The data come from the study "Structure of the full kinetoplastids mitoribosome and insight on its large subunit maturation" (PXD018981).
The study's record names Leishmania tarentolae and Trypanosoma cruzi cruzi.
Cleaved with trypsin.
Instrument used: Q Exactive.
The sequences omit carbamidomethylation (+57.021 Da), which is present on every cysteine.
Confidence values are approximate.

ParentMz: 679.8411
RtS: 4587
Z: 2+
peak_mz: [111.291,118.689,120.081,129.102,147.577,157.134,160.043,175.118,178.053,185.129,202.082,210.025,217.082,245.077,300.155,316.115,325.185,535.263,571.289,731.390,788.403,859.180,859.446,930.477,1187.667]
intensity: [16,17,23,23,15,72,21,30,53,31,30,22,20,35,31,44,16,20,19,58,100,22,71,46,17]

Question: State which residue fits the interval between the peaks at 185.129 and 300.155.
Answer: Peak-to-peak difference 115.026; matches aspartate (D), residue mass 115.027.

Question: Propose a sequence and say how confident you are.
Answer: ALDEAAGPVCSIR (99%)

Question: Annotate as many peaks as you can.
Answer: 788.403 -> y7 | 157.134 -> a2 | 859.446 -> y8 | 731.390 -> y6 | 930.477 -> y9 | 316.115 -> DEA internal | 245.077 -> DE internal | 300.155 -> b3 | 185.129 -> b2 | 175.118 -> y1 | 217.082 -> DE-CO internal | 535.263 -> y4 | 325.185 -> AGPV internal

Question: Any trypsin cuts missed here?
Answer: None were missed.